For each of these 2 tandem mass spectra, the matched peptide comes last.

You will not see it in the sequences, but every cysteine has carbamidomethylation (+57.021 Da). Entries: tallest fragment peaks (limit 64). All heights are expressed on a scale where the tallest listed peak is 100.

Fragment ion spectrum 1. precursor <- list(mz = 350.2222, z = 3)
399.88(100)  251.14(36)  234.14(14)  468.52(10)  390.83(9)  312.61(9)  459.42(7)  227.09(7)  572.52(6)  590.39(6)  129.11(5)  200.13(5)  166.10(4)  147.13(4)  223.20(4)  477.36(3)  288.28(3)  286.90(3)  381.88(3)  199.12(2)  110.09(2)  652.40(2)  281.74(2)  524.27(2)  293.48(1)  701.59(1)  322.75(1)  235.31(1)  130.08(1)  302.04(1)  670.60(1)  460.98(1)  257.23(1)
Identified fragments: [(147.13, "y1"), (459.42, "y4"), (572.52, "y5"), (399.88, "y7++"), (468.52, "y8++"), (312.61, "y8+++"), (251.14, "b2"), (477.36, "b4"), (590.39, "b5"), (390.83, "y7-H2O++"), (234.14, "b2-NH3"), (223.20, "a2"), (110.09, "imm. H")]
Peptide matches:
#1 IHPELLAKK (high)
Mods: none | Formula: C49H85N13O12 | Bond coverage: 5 of 8 | Neutral mass: 1047.645 Da | Residues whose order the peaks leave open: P3-E4, L6-K8

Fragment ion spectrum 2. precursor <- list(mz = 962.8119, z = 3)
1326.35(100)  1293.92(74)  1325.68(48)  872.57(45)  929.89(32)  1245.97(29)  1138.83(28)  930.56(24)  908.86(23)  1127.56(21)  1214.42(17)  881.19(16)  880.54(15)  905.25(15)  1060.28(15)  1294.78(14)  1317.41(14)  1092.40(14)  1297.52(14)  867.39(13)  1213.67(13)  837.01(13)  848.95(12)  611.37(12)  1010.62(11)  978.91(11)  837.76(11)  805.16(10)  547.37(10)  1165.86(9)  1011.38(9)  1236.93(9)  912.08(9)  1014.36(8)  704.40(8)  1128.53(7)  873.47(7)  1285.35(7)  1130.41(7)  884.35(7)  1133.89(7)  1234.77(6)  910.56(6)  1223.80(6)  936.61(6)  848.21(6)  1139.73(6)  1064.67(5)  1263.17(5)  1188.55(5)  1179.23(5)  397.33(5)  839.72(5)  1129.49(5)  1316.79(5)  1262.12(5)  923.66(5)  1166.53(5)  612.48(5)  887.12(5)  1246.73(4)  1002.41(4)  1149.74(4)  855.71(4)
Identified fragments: [(611.37, "y5"), (936.61, "y8"), (1064.67, "y9"), (1234.77, "y11"), (837.01, "y15++"), (880.54, "y16++"), (1010.62, "y18++"), (1092.40, "y19++"), (1165.86, "y20++"), (1245.97, "y21++"), (1325.68, "y22++"), (929.89, "y23+++"), (397.33, "b3"), (704.40, "b5"), (867.39, "b6"), (1014.36, "b7"), (1127.56, "b8"), (1214.42, "b9"), (855.71, "b14++"), (912.08, "b15++"), (1138.83, "b19++"), (1223.80, "b21++"), (1297.52, "b22++"), (1316.79, "y22-H2O++"), (1179.23, "b20-H2O++"), (612.48, "y5 M+1"), (1128.53, "b8 M+1")]
Peptide matches:
#1 VHCCFYFISPFGHGLKPLDVAFM(+15.99)K (high)
Mods: oxidation on M23 | Formula: C136H196N32O32S3 | Bond coverage: 16 of 23 | Neutral mass: 2885.414 Da | Residues whose order the peaks leave open: P10-H13, P17-D19, V20-A21, M23-K24

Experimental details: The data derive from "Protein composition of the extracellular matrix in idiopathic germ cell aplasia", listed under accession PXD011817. Sample from Homo sapiens. Sample conditions: material: testis decellularized extracellular matrix; clinical group: idiopathic non-obstructive azoospermia; extract: urea/thiourea/CHAPS/Zwittergent solubilized ECM proteins, tryptic FASP digest. Proteins were proteolysed with trypsin. MS/MS acquired on LTQ Orbitrap. Fragment m/z values are accurate only to about 0.5.